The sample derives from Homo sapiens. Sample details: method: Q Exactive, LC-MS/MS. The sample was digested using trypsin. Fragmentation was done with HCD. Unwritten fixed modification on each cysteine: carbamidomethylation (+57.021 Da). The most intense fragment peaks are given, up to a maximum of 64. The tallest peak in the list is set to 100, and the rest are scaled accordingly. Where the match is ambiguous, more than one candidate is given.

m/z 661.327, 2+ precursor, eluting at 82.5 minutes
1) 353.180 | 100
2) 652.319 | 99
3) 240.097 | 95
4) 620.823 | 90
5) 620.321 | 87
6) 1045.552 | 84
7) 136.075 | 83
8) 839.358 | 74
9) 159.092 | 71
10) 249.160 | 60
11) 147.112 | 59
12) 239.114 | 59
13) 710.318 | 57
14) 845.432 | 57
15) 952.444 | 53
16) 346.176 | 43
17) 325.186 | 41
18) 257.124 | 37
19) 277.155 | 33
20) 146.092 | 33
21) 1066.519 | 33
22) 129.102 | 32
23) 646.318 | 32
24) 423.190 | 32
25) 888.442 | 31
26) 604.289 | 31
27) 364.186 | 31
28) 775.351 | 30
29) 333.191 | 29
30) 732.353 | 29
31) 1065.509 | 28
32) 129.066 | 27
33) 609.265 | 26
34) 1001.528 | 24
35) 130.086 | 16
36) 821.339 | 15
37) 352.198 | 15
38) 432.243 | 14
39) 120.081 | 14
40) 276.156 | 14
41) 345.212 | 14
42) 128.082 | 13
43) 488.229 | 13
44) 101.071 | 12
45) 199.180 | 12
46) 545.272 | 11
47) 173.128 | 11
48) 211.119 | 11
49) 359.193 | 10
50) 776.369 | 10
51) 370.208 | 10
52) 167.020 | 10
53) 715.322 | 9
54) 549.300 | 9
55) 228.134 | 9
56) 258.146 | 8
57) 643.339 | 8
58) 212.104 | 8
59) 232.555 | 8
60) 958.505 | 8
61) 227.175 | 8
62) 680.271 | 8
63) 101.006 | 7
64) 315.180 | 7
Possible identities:
1. QQLLETWM(+15.99)EK (0.99)
Mods: oxidation on M8 | Chemical formula: C58H92N14O19S | Monoisotopic mass: 1320.6384 Da | Share of listed intensity explained: 49% | Bonds covered: 8 of 9 | Source protein: Anoctamin-1 (ANO1, Q5XXA6) | Protein positions: 942-951 | Precursor neutral mass: 1320.639 Da | Order taken from the database: none
Ion assignments: 101.07 (a1), 129.10 (y1-H2O), 130.09 (y1-NH3), 147.11 (y1), 159.09 (Imm-W), 199.18 (int. LL-CO), 227.18 (int. LL), 239.11 (b2-H2O), 240.10 (b2-NH3), 257.12 (b2), 258.15 (y2-H2O), 276.16 (y2), 352.20 (b3-H2O), 353.18 (b3-NH3), 359.19 (y3-CH4SO), 370.21 (b3), 423.19 (y3), 545.27 (y4-CH4SO), 609.27 (y4), 646.32 (y5-CH4SO), 652.32 (precursor-H2O++), 710.32 (y5), 821.34 (y6-H2O), 839.36 (y6), 888.44 (y7-CH4SO), 952.44 (y7), 1001.53 (y8-CH4SO)